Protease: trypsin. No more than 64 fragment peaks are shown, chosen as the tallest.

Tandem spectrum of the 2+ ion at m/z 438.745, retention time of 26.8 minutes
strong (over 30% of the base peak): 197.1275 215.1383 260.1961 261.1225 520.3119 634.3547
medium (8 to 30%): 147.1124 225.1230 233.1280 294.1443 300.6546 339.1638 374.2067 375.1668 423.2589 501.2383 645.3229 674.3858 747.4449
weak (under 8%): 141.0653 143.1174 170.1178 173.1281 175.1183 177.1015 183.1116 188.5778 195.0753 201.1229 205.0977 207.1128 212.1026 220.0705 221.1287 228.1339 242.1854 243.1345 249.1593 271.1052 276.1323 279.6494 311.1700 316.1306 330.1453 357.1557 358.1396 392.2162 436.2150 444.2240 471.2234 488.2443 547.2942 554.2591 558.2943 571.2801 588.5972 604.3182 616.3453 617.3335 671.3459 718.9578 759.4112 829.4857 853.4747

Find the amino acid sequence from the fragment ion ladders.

For the precursor at m/z 438.745 in charge state 2+, the neutral mass is 875.475 Da.

y ladder, starting at 19.018 for water plus a proton, read from the C-terminus:
y1 147.1124: +128.0946 = K
y2 260.1961: +113.0837 = L/I
y3 423.2589: +163.0628 = Y
y4 520.3119: +97.0530 = P
y5 634.3547: +114.0428 = N
y6 747.4449: +113.0902 = L/I
From the last y ion up to MH+: 129.04 = E

The matching sequence is ELNPYLK, which has a calculated mass of 875.475 Da. The ladders do not distinguish L from I.

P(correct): 99%
Fragment annotation:
147.1124  y(1)
212.1026  NP internal
215.1383  a(2)
225.1230  b(2)-H2O
228.1339  LN internal
233.1280  PY-CO internal
242.1854  y(2)-H2O
243.1345  b(2)
260.1961  y(2)
261.1225  PY internal
339.1638  b(3)-H2O
374.2067  PYL internal
375.1668  NPY internal
423.2589  y(3)
436.2150  b(4)-H2O
520.3119  y(4)
617.3335  y(5)-NH3
634.3547  y(5)
747.4449  y(6)